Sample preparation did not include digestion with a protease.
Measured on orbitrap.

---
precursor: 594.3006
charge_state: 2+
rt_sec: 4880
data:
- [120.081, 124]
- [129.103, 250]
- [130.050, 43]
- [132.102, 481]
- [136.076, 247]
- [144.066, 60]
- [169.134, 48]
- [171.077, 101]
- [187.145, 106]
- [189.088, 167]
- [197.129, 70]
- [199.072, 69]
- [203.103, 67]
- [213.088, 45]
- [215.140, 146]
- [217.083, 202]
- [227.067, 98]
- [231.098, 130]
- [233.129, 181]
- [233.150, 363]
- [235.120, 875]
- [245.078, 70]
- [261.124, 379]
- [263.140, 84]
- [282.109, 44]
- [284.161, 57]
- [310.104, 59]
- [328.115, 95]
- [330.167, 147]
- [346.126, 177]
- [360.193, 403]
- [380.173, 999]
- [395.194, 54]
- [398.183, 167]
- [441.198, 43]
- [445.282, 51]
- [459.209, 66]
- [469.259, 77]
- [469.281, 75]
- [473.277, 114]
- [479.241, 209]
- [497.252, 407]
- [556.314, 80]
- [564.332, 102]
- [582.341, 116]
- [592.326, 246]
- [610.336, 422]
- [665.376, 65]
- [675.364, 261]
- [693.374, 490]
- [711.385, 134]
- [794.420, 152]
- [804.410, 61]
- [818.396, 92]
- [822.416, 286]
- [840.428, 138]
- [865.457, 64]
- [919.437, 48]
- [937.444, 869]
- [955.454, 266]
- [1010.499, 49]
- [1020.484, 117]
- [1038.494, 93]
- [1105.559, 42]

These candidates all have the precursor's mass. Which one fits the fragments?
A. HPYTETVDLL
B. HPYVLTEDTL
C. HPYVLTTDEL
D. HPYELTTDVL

Option B, HPYVLTEDTL. Matched fragment ions of the b and y series: 3 for A, 9 for B, 6 for C and 3 for D.

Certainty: almost certain
Interpreted peaks:
132.102	y1
136.076	imm. Y
189.088	internal-DT-CO
199.072	internal-DT-H2O
203.103	internal-TE-CO
213.088	internal-TE-H2O
215.140	y2-H2O
217.083	internal-DT
227.067	internal-ED-H2O
231.098	internal-TE
233.129	internal-PY-CO
233.150	y2
235.120	b2
245.078	internal-ED
261.124	internal-PY
263.140	internal-YV
328.115	internal-TED-H2O
330.167	y3-H2O
346.126	internal-TED
360.193	internal-PYV
380.173	b3-H2O
398.183	b3
459.209	y4-H2O
469.259	a4
473.277	internal-PYVL
479.241	b4-H2O
497.252	b4
582.341	a5
592.326	b5-H2O
610.336	b5
693.374	b6-H2O
711.385	b6
822.416	b7-H2O
840.428	b7
937.444	b8-H2O
955.454	b8
1038.494	b9-H2O